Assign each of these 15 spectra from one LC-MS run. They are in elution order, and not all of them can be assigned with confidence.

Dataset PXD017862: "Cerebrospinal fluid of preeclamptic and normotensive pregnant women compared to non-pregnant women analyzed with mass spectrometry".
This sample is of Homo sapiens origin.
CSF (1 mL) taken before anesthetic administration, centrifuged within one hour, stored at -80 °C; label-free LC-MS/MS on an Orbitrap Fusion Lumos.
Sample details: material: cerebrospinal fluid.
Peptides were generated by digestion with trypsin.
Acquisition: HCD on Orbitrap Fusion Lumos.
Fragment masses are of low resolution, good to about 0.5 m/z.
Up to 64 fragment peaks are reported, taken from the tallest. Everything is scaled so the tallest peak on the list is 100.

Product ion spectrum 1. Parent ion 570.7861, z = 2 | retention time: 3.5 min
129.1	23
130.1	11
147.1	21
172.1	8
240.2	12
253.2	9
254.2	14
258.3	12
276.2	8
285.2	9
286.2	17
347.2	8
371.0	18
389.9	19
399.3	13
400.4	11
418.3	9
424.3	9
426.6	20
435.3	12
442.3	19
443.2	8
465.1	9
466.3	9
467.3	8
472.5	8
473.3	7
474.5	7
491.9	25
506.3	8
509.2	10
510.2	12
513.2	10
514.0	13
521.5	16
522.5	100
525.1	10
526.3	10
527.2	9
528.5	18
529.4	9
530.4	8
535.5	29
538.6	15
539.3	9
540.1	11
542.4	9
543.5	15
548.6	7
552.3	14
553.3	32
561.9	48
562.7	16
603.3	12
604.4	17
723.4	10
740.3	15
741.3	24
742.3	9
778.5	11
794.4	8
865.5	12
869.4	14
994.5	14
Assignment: ASLQ[+0.9840]HGQAAEK
Match probability: 0.55
Next best: ASLQHGQ[+0.9840]AAEK (0.40)
Ions assigned, assuming the first:
129.1	y1-H2O+
147.1	y1+
254.2	b3-H2O+
276.2	y2+
347.2	y3+
418.3	y4+
435.3	y8++
491.9	y9++
535.5	y10++
561.9	prec-H2O++
603.3	y6+
723.4	b7+
740.3	y7+
794.4	b8+
865.5	b9+
869.4	y8+
994.5	b10+

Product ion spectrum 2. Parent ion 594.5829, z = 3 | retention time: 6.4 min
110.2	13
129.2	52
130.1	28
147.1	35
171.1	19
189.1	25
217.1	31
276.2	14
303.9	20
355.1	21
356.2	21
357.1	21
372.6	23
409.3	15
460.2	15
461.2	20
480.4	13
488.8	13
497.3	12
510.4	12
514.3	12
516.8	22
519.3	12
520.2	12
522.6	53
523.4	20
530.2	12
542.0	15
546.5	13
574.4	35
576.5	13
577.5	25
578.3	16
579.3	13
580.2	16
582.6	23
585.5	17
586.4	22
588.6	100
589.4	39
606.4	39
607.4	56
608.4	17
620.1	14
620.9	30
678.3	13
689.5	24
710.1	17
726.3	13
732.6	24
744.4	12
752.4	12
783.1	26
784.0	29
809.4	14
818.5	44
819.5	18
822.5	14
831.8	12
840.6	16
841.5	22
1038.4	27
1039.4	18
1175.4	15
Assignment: TDTSHHDQ[+0.9840]DHPTFN[+0.9840]K
Match probability: 0.90
Ions assigned:
110.2	imm H
129.2	y1-H2O+
147.1	y1+
189.1	a2+
217.1	b2+
409.3	y3+
510.4	y4+
522.6	y13+++
607.4	y5+
608.4	y5+ M+1
620.9	y10++
678.3	b12-H2O++
689.5	y11++
726.3	y6-H2O+
744.4	y6+
809.4	b14-H2O++
818.5	b14++
1038.4	b9+
1039.4	b9+ M+1
1175.4	b10+

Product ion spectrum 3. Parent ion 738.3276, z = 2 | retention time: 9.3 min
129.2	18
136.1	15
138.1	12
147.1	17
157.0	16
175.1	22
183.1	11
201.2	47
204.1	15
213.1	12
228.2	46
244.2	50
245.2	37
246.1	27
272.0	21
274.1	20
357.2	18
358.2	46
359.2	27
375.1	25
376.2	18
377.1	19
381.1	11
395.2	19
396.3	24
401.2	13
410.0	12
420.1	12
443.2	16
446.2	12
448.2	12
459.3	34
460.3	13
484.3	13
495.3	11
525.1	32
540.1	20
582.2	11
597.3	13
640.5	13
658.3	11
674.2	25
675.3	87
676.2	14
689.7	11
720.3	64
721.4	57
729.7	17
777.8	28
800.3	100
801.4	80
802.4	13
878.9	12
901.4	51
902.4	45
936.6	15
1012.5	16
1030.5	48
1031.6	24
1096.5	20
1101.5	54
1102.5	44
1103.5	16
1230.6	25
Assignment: SSAEAQTPEDTPN[+0.9840]K
Match probability: 0.60
Next best: SSAEAQ[+0.9840]TPEDTPNK (0.30)
Ions assigned, assuming the first:
129.2	y1-H2O+
147.1	y1+ or a2+
157.0	b2-H2O+
175.1	b2+
228.2	b3-H2O+
244.2	y2-H2O+
246.1	b3+
357.2	b4-H2O+
359.2	y3+
375.1	b4+
401.2	y7++
446.2	b5+
460.3	y4+
658.3	b7-NH3+
675.3	b7+
676.2	b7+ M+1
801.4	y7+
802.4	y7+ M+1
901.4	b9+
902.4	y8+
1012.5	y9-H2O+
1030.5	y9+
1031.6	y9+ M+1
1101.5	y10+
1102.5	y10+ M+1
1230.6	y11+

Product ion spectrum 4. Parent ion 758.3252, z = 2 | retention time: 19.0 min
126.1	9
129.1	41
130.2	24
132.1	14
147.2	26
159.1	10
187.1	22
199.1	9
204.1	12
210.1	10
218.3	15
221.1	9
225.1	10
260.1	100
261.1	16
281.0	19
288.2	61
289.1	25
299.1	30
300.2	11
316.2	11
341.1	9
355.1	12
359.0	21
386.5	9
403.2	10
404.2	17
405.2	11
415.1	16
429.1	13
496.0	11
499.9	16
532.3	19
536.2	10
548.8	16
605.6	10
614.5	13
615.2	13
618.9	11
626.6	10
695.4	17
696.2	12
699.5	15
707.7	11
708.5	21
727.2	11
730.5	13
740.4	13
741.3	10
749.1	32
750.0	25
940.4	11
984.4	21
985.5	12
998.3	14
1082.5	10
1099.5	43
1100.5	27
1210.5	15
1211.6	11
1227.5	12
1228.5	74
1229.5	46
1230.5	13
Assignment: TWQ[+0.9840]DC[+57.0215]EYKDAAK
Match probability: 0.98
Ions assigned:
129.1	y1-H2O+
147.2	y1+
159.1	imm W
218.3	y2+
260.1	a2+
288.2	b2+
404.2	y4+
532.3	y5+ or b4+
695.4	y6+
749.1	prec-H2O++
984.4	y8+
985.5	y8+ M+1
1099.5	y9+
1100.5	y9+ M+1
1210.5	y10-H2O+ or b9-NH3+
1227.5	b9+
1228.5	y10+
1229.5	y10+ M+1

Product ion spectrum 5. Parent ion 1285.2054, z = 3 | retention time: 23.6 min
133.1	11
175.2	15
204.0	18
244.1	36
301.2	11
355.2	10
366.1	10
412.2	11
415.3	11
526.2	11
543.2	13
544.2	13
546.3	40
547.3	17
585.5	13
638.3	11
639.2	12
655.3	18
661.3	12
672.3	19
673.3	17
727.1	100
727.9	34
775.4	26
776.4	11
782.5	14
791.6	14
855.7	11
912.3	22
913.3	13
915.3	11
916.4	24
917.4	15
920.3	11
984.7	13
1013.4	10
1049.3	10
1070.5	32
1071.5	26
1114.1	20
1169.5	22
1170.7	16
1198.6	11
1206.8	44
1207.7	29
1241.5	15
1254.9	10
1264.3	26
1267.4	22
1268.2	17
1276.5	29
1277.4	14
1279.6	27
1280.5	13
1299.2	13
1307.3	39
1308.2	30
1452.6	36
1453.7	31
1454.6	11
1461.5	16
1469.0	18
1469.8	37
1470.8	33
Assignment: DQGNQEQDPNISNGEEEEEKEPGEVGTHN[+0.9840]DNQER with an M+1 precursor
Match probability: 0.75
Ions assigned:
175.2	y1+
244.1	b2+
301.2	b3+
415.3	b4+ or y3-NH3+
526.2	b5-NH3+
543.2	b5+
546.3	y4+
547.3	y4+ M+1
655.3	b6-NH3+
661.3	y5+
672.3	b6+
776.4	y6+
915.3	b8+
1071.5	y9+
1114.1	y19++
1169.5	y20-H2O++
1206.8	y21++
1264.3	y22++
1307.3	y23++
1453.7	y13+
1454.6	y13+ M+1
1469.8	y26++

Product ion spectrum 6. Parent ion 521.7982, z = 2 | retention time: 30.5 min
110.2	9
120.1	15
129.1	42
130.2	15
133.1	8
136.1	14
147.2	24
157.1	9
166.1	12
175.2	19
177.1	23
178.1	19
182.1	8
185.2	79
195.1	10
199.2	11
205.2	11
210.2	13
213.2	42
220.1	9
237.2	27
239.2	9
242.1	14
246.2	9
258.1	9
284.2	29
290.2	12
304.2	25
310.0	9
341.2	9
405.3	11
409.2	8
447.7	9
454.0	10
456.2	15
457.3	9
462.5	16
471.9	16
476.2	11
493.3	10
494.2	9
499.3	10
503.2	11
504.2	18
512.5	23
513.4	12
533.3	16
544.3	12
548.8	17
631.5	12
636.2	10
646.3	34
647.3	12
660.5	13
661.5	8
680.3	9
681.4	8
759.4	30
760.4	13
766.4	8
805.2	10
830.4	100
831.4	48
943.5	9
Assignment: VIALINDQ[+0.9840]R
Match probability: 0.98
Ions assigned:
157.1	y1-H2O+
175.2	y1+
185.2	a2+
195.1	b2-H2O+
213.2	b2+
284.2	b3+
304.2	y2+
533.3	y4+
646.3	y5+
647.3	y5+ M+1
759.4	y6+
760.4	y6+ M+1
830.4	y7+
831.4	y7+ M+1
943.5	y8+

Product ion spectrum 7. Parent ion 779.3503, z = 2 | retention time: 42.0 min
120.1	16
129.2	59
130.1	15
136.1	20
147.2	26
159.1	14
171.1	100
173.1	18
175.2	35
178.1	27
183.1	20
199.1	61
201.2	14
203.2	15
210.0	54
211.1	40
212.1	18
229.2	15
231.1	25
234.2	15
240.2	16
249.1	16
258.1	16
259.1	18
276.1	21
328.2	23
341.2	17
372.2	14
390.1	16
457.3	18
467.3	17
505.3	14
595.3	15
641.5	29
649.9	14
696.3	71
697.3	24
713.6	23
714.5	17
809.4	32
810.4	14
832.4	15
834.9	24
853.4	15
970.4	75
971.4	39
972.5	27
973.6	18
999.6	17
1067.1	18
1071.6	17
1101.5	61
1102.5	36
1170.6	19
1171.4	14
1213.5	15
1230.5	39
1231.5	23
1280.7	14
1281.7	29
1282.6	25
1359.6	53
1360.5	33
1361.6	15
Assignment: VVEQ[+0.9840]MC[+57.0215]ITQ[+0.9840]YER
Match probability: 0.99
Ions assigned:
136.1	imm Y
171.1	a2+
175.2	y1+
199.1	b2+
328.2	b3+
457.3	b4+
467.3	y3+
697.3	y5+
970.4	y7+
971.4	y7+ M+1
1101.5	y8+
1102.5	y8+ M+1
1213.5	y9-NH3+
1230.5	y9+
1231.5	y9+ M+1
1359.6	y10+
1360.5	y10+ M+1

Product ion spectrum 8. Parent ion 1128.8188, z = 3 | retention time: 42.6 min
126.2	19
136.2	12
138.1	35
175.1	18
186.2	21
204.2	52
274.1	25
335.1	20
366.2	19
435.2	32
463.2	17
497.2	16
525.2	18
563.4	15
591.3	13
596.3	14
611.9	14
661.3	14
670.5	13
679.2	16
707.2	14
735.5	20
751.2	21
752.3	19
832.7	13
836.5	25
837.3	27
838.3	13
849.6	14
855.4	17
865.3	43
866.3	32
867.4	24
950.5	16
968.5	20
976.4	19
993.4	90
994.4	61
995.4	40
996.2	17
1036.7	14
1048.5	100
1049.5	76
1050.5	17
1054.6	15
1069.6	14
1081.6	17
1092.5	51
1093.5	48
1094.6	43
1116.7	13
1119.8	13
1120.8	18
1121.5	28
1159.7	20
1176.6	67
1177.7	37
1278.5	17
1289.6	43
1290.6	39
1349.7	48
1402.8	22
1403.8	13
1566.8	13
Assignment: LSSQC[+57.0215]LHQN[+0.9840]GETLYNSGDTWVQNC[+57.0215]QQC[+57.0215]R
Match probability: 0.65
Next best: LSSQC[+57.0215]LHQ[+0.9840]NGETLYNSGDTWVQNC[+57.0215]QQC[+57.0215]R (0.10); LSSQ[+0.9840]C[+57.0215]LHQNGETLYNSGDTWVQNC[+57.0215]QQC[+57.0215]R (0.10)
Ions assigned, assuming the first:
136.2	imm Y
175.1	y1+
335.1	y2+
463.2	y3+
497.2	y7++
591.3	y4+
661.3	a6+
679.2	b12++
735.5	b13++
751.2	y5+
865.3	y6+
976.4	y7-NH3+
993.4	y7+
994.4	y7+ M+1
1069.6	b9+
1092.5	y8+
1278.5	y9+

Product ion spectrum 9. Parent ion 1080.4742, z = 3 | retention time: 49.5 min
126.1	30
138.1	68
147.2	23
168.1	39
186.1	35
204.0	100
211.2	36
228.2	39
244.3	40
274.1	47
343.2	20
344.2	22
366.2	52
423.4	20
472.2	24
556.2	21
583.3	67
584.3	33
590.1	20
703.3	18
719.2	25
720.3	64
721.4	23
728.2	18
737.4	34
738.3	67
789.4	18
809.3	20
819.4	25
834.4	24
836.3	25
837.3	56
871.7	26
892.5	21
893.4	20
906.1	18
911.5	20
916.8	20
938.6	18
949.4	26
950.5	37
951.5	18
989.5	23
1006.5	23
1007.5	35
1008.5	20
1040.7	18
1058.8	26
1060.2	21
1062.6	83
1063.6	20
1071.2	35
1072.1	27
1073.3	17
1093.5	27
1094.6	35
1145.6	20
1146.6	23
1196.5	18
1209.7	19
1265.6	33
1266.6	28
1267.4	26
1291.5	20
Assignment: VQSTELC[+57.0215]AGHLAGGTDSC[+57.0215]Q[+0.9840]GDSGGPLVC[+57.0215]FEK with an M+1 precursor
Match probability: 0.90
Ions assigned:
147.2	y1+
228.2	b2+
423.4	y3+
583.3	y4+
584.3	y4+ M+1
892.5	y7+
949.4	y8+
989.5	y9-NH3+
1006.5	y9+
1073.3	b21++
1093.5	y10+
1145.6	b23++
1196.5	b11+
1265.6	y12+
1266.6	y12+ M+1
1291.5	y25++

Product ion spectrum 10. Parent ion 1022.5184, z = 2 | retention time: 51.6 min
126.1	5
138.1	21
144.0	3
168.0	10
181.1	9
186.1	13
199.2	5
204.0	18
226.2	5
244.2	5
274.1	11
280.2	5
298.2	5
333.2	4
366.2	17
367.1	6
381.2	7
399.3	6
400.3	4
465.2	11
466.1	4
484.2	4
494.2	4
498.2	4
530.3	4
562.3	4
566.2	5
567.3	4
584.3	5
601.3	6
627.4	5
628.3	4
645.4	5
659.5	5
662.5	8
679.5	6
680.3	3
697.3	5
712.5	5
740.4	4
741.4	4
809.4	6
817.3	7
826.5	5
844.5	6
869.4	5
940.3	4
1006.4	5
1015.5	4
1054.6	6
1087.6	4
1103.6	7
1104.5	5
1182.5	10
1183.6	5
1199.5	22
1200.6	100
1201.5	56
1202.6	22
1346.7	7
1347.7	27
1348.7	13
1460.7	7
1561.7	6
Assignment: ANPTVTLFPPSSEELQAN[+0.9840]K
Match probability: 0.80
Next best: ANPTVTLFPPSSEELQ[+0.9840]ANK (0.05)
Ions assigned, assuming the first:
168.0	b2-H2O+
186.1	b2+
244.2	y2-H2O+
333.2	y3+
366.2	b4-H2O+
465.2	b5-H2O+
466.1	b5-H2O+ M+1
566.2	b6-H2O+
584.3	b6+
679.5	b7-H2O+
697.3	b7+
826.5	b8-H2O+
844.5	b8+
1006.4	y9+
1103.6	y10+
1104.5	y10+ M+1
1182.5	y11-H2O+
1200.6	y11+
1201.5	y11+ M+1
1347.7	y12+
1348.7	y12+ M+1
1460.7	y13+
1561.7	y14+

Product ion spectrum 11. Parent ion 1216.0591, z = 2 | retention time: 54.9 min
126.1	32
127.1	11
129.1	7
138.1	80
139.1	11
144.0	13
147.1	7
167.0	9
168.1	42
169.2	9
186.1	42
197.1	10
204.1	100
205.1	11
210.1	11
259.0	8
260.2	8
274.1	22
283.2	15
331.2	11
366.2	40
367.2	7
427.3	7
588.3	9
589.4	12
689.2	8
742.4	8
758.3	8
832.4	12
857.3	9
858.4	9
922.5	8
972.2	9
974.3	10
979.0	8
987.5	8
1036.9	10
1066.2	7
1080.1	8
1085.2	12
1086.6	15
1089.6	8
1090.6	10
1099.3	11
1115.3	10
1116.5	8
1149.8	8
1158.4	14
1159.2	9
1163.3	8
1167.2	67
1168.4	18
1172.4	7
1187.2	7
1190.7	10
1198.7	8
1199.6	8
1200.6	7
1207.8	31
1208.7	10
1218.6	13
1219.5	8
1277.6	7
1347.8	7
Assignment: VPGQGSSEDDLQEEEQ[+0.9840]IEQ[+0.9840]AIK
Match probability: 0.70
Next best: VPGQGSSEDDLQEEEQIEQ[+0.9840]AIK with an M+1 precursor (0.10)
Ions assigned, assuming the first:
129.1	y1-H2O+
147.1	y1+
197.1	b2+
260.2	y2+
331.2	y3+
589.4	y5+
742.4	b8+
857.3	b9+
972.2	b10+
1089.6	y9+
1218.6	y10+
1219.5	y10+ M+1

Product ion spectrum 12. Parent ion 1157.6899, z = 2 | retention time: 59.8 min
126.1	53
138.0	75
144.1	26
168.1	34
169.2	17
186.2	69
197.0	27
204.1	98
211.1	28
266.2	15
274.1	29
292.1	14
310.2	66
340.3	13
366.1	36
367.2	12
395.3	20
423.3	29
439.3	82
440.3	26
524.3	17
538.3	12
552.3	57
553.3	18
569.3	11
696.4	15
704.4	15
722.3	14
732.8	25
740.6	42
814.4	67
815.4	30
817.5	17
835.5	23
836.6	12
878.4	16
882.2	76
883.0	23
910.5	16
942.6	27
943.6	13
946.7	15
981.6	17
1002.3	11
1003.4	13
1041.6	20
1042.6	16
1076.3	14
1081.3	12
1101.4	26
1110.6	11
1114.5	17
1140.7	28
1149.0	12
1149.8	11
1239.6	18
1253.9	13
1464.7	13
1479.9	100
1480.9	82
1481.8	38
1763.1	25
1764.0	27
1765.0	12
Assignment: IPVIEPSVPELVVKPGATVTLR
Match probability: 0.99
Ions assigned:
211.1	b2+
292.1	b3-H2O+
310.2	b3+
395.3	a4+
423.3	b4+
524.3	a5+
552.3	b5+
553.3	b5+ M+1
740.6	y14++
814.4	y8+
815.4	y8+ M+1
817.5	b8-H2O+
835.5	b8+
836.6	b8+ M+1
882.2	y17++
942.6	y9+
943.6	y9+ M+1
946.7	y18++
1003.4	y19++
1041.6	y10+
1042.6	y10+ M+1
1101.4	y21++
1140.7	y11+
1149.0	prec-H2O++
1253.9	y12+
1479.9	y14+
1480.9	y14+ M+1
1763.1	y17+
1764.0	y17+ M+1

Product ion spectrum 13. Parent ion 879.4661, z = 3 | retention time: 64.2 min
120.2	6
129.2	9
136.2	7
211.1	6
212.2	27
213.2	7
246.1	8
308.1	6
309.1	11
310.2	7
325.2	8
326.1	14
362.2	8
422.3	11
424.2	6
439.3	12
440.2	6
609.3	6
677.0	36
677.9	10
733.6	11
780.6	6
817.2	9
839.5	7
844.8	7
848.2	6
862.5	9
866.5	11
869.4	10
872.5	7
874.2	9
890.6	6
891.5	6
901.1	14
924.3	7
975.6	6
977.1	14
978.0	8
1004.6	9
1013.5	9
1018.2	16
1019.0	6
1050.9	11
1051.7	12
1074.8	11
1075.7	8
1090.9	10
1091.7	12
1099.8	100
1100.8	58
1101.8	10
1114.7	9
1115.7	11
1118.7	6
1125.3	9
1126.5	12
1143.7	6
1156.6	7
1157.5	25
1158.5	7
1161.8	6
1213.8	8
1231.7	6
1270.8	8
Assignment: NPNLPPETVDSLKNILTSNN[+0.9840]IDVK
Match probability: 0.30
Next best: NPNLPPETVDSLKNILTSN[+0.9840]NIDVK (0.30); NPNLPPETVDSLKN[+0.9840]ILTSNNIDVK (0.20)
Ions assigned, assuming the first:
129.2	y1-H2O+
212.2	b2+
246.1	y2+
308.1	b3-H2O+
309.1	b3-NH3+
326.1	b3+
422.3	b4-NH3+
439.3	b4+
733.6	y20+++
780.6	y14++
817.2	b15++
891.5	y8+
924.3	b17++
1004.6	y9+
1050.9	y19++
1099.8	y20++
1231.7	y11+

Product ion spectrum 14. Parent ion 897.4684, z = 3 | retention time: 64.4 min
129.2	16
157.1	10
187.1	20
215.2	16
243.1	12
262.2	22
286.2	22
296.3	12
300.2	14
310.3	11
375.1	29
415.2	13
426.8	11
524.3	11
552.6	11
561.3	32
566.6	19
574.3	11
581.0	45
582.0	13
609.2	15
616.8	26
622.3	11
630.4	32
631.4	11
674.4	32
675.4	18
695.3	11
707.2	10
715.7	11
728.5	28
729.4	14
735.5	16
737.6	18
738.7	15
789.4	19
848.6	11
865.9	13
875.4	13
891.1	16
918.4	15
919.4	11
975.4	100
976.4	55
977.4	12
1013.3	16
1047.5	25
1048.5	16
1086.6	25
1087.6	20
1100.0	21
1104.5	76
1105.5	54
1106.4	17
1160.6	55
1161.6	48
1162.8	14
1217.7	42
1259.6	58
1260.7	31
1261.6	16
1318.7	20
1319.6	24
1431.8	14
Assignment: GVQ[+0.9840]IQAHPSQLVLTLEGEDLGELDK
Match probability: 0.95
Ions assigned:
157.1	b2+
262.2	y2+
286.2	b3+
375.1	y3+
524.3	b10++
561.3	y5+
581.0	b11++
630.4	b12++
674.4	y6+
675.4	y6+ M+1
728.5	b14-H2O++
735.5	b7+
737.6	b14++
789.4	y7+
918.4	y8+
975.4	y9+
976.4	y9+ M+1
1047.5	b10+
1048.5	b10+ M+1
1104.5	y10+
1105.5	y10+ M+1
1160.6	b11+
1161.6	b11+ M+1
1217.7	y11+
1259.6	b12+
1260.7	b12+ M+1
1318.7	y12+
1431.8	y13+

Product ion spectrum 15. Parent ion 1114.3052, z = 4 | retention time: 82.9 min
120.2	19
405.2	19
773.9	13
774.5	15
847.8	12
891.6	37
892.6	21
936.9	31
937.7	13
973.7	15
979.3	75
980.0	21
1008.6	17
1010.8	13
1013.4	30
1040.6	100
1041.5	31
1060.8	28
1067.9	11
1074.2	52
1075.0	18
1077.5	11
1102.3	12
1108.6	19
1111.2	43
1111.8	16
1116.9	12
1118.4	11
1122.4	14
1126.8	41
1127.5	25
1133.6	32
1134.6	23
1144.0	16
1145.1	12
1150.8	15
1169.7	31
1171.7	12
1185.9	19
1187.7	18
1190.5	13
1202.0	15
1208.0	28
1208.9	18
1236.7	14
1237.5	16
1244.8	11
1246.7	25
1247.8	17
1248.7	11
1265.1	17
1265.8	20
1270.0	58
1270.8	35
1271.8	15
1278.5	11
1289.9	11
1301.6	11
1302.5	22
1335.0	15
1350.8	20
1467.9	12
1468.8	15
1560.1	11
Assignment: AGFEWNEDGAGTTPSPGLQPAHLTFPLDYHLNQ[+0.9840]PFIFVLR
Match probability: 0.35
Next best: AGFEWNEDGAGTTPSPGLQPAHLTFPLDYHLN[+0.9840]QPFIFVLR (0.30); AGFEWNEDGAGTTPSPGLQ[+0.9840]PAHLTFPLDYHLNQPFIFVLR (0.10); AGFEWNEDGAGTTPSPGLQPAHLTFPLDYHLNQPFIFVLR with an M+1 precursor (0.05)
Ions assigned, assuming the first:
120.2	imm F
405.2	b4+
774.5	y12++
891.6	y7+
892.6	y7+ M+1
936.9	y15++
979.3	y25+++
1010.8	y16++
1040.6	y27+++
1074.2	y28+++
1077.5	b10+
1111.2	b22++
1126.8	y30+++
1169.7	y32+++
1208.0	y33+++
1270.0	y21++ or b35+++
1350.8	y36+++ or b37-H2O+++
1467.9	y25++
1560.1	y27++